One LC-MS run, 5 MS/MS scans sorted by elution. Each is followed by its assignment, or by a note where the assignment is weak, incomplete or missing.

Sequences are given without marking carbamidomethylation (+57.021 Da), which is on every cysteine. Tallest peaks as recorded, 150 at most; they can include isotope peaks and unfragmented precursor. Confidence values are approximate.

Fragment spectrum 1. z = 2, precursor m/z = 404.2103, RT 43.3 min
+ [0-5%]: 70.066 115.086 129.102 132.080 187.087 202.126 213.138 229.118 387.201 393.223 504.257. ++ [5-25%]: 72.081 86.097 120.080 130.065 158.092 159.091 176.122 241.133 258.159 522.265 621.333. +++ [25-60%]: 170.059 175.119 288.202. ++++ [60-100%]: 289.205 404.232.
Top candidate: unknown

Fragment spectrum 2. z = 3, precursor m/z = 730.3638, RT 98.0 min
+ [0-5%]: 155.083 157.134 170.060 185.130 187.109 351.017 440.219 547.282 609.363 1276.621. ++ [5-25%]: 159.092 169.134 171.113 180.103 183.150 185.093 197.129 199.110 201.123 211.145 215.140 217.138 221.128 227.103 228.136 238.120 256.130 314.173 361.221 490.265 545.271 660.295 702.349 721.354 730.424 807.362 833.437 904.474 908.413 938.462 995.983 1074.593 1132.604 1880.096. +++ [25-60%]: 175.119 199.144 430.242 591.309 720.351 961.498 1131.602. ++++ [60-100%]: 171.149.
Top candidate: no confident match
Part of the spectrum fits: GTGLEGTILAPGTLTFDDPTGR/3 at m/z 730.37, with y1 175.12, y4 430.24, y5 545.27, y6 660.30, y7 807.36, y8 908.41, y12 1276.62

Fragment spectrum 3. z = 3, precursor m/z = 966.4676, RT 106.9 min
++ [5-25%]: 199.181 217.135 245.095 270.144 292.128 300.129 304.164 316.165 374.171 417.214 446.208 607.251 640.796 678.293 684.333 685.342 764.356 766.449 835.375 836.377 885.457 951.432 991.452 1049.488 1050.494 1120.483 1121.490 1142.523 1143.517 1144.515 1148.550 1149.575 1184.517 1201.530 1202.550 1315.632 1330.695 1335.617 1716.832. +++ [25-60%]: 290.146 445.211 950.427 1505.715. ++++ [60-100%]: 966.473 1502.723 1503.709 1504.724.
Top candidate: no peptide assigned
Part of the spectrum fits: APFEPM(ox)PAGVEHIPATIEALEAAMDDR/3 at m/z 965.47, with y2 290.15, b3 316.17, b4 445.21, y5 607.25, y9 991.45, b11 1142.52, y14 1502.72

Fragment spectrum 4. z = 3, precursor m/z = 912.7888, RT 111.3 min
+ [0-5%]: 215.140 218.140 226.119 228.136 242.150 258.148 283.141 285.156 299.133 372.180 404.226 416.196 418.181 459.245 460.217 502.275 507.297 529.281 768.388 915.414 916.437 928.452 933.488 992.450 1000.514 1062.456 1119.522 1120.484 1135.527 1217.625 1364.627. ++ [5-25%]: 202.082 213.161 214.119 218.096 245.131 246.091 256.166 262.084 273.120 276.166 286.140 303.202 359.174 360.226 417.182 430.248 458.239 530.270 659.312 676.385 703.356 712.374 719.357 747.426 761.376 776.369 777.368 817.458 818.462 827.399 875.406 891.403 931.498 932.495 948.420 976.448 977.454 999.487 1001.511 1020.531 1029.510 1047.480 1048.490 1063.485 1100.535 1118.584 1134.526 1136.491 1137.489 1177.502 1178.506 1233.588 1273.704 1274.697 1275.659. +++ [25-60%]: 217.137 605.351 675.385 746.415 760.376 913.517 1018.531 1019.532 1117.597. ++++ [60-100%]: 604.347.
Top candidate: MIDGLETGMMGLNVGVVSNAAAPFGGVK picked at isotope +1 90%
Assignments: y3 303.20, y4 360.23, y5 507.30, y6 604.35, y7 675.39, y8 746.42, y9 817.46, y10 931.50, y11 1018.53, y12 1117.60, y14 1273.70, b2 245.13, b4 417.18, b5 530.27, b6 659.31, b9 948.42, b11 1136.49, y11-H2O 1000.51, y11-NH3 1001.51, a2 217.14, internal SN 202.08, internal NV 214.12, internal LN 228.14, internal VGV 256.17, internal SNA 273.12, internal GLN 285.16, internal IDG 286.14, internal PFGG 359.17, internal MGLN 416.20, internal PFGGV 458.24, a2 isotope 218.14, internal PFGGV isotope 459.25, y6 isotope 605.35, y7 isotope 676.39, y9 isotope 818.46, y10 isotope 932.50, y11 isotope 1019.53, y11 2nd isotope 1020.53, b11 isotope 1137.49, y14 isotope 1274.70

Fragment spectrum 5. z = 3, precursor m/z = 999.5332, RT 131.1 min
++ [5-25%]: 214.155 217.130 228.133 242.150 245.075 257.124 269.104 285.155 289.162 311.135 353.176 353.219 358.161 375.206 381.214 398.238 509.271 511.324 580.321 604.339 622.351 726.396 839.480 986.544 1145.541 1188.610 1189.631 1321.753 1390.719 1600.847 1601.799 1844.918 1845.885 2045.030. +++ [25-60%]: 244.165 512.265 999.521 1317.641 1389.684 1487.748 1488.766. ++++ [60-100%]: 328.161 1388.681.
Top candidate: unassigned
Part of the spectrum fits: AQQLGVQLLSLDELVAESDFLTIHMPK/3 at m/z 999.20, with y2 244.17, b3 328.16, y3 375.21, y4 512.27, y6 726.40, y7 839.48, y8 986.54, y10 1188.61, y12 1388.68, y13 1487.75, y14 1600.85, y16 1844.92, y18 2045.03

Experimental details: The sample originates from Microbacterium sp. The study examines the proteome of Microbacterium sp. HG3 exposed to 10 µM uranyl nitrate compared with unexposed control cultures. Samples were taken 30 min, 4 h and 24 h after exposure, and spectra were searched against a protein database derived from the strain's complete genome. The protein sample was treated with trypsin for digestion. The mass spectrometer used for acquisition was Q Exactive HF.